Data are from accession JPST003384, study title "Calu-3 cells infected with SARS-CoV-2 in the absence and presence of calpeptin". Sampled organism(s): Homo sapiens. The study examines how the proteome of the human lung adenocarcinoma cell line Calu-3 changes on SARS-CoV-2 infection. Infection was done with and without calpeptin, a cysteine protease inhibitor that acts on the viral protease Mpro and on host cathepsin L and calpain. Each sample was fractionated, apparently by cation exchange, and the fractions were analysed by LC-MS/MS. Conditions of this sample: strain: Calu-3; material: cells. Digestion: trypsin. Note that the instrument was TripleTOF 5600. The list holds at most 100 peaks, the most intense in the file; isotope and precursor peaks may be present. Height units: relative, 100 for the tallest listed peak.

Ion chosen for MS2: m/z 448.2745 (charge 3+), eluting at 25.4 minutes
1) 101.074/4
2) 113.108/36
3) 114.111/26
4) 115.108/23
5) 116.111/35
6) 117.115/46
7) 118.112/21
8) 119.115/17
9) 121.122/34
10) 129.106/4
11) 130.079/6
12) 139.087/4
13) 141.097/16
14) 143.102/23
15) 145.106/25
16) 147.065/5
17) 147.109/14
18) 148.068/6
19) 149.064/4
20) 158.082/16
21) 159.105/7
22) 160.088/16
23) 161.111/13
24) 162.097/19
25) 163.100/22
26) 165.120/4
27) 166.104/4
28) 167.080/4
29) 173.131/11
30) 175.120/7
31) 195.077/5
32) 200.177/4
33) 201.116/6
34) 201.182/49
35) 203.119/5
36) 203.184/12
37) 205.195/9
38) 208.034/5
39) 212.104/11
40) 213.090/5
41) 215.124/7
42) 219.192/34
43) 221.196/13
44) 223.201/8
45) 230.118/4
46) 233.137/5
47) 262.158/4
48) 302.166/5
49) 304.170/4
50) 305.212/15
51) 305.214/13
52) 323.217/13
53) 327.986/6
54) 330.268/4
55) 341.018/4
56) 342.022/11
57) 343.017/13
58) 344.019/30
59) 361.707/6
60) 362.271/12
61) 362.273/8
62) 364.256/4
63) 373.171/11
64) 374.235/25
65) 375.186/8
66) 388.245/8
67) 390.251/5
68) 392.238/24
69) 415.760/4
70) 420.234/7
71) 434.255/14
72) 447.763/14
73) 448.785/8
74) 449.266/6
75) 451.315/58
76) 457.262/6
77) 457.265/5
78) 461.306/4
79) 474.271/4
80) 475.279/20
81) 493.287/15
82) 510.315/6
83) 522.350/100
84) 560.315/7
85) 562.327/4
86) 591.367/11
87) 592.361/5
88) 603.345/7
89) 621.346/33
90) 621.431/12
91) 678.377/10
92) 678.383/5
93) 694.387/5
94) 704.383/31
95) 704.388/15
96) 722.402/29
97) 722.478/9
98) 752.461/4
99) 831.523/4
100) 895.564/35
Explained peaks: 451.315 y1 +K(itraq8) | 522.350 y2 +A | 621.431 y3 +V | 722.478 y4 +T | 392.238 b1 +(itraq8)-S | 493.287 b2 +T | 621.346 b3 +Q | 722.402 b4 +T | 475.279 b2-H2O | 603.345 b3-H2O | 704.388 b4-H2O | 364.256 a1 | 305.212 tag ion | 113.108 reporter | 114.111 reporter | 115.108 reporter | 116.111 reporter | 117.115 reporter | 118.112 reporter | 119.115 reporter | 121.122 reporter
Shortlist:
- (itraq8)-STQTVAK(itraq8) [99%]
Modifications: an iTRAQ 8-plex tag on the N-terminus and an iTRAQ 8-plex tag on K7 | Monoisotopic mass: 1341.8077 Da | Precursor mass error: -4.5 ppm | Explained intensity: 42% | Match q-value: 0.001 | Protein: Microtubule-associated protein 4 (MAP4, P27816) | Protein positions: 803-809 | Species: Homo sapiens | Precursor neutral mass: 1341.802 Da